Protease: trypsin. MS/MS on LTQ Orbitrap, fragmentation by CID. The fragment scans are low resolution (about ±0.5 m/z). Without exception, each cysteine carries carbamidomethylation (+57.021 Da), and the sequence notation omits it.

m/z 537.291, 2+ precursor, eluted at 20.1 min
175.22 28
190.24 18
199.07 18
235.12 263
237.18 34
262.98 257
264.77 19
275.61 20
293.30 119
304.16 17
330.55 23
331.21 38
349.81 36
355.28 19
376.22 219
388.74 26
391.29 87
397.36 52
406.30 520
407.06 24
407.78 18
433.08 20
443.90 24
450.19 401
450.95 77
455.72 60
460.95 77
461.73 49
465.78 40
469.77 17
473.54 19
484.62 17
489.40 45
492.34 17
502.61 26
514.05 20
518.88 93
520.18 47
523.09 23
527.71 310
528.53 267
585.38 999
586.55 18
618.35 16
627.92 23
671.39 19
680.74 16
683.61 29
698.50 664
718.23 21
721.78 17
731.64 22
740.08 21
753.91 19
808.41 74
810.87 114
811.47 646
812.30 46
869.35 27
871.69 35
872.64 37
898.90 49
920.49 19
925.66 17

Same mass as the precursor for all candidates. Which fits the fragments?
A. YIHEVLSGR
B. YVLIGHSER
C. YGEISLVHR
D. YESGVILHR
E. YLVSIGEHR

Answer: B
Matched b and y ions by option: 4 for A, 17 for B, 5 for C, 5 for D and 6 for E.

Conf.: very strong, 99%
Assignments:
175.22  y1
391.29  y3
585.38  y5
293.30  y5^2
698.50  y6
349.81  y6^2
811.47  y7
406.30  y7^2
262.98  b2
376.22  b3
489.40  b4
683.61  b6
450.19  b8^2
235.12  a2
586.55  y5 M+1
812.30  y7 M+1